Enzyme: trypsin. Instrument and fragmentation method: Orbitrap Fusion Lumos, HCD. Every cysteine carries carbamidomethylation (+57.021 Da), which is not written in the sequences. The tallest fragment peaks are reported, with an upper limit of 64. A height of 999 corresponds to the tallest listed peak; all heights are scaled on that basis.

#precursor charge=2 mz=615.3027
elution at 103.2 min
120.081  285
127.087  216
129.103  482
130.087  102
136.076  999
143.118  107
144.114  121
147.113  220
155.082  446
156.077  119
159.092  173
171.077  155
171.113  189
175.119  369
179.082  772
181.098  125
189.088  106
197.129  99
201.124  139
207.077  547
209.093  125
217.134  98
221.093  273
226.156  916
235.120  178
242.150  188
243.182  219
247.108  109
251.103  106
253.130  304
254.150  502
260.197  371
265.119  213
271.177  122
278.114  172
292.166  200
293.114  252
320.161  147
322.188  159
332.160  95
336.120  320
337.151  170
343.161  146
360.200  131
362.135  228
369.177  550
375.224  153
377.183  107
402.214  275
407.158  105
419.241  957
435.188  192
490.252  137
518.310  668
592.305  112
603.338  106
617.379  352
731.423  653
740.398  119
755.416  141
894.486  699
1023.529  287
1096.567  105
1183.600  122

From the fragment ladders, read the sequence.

With m/z 615.3027 and charge 2+, the precursor has a neutral mass of 1228.591 Da.

With water plus a proton (19.018) as the starting point, the y ladder from the C-terminus reads:
y1 175.119: +156.101 = R
y2 322.188: +147.069 = F
y3 419.241: +97.053 = P
y4 518.310: +99.069 = V
y5 617.379: +99.069 = V
y6 731.423: +114.044 = N
y7 894.486: +163.063 = Y
y8 1023.529: +129.043 = E
Step from the final y ion to the whole peptide (MH+): 206.07 = Y with the terminal +43.01

b series from the N-terminal end, starting value H+ (1.007):
b1 207.077: +206.070 = Y with the terminal +43.01
b2 336.120: +129.043 = E

The matching sequence is (carb)-YEYNVVPFR, which has a calculated mass of 1228.588 Da.

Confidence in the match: probable, 90%
What each peak is:
- immonium F, 120.081
- immonium Y, 136.076
- y1+, 175.119
- a1+, 179.082
- VP internal, 197.129
- b1+, 207.077
- EY-CO internal, 265.119
- YN internal, 278.114
- EY internal, 293.114
- y2+, 322.188
- b2+, 336.120
- YNV internal, 377.183
- y3-NH3+, 402.214
- EYN internal, 407.158
- y3+, 419.241
- y4+, 518.310
- y5+, 617.379
- y6+, 731.423
- y7+, 894.486
- y8+, 1023.529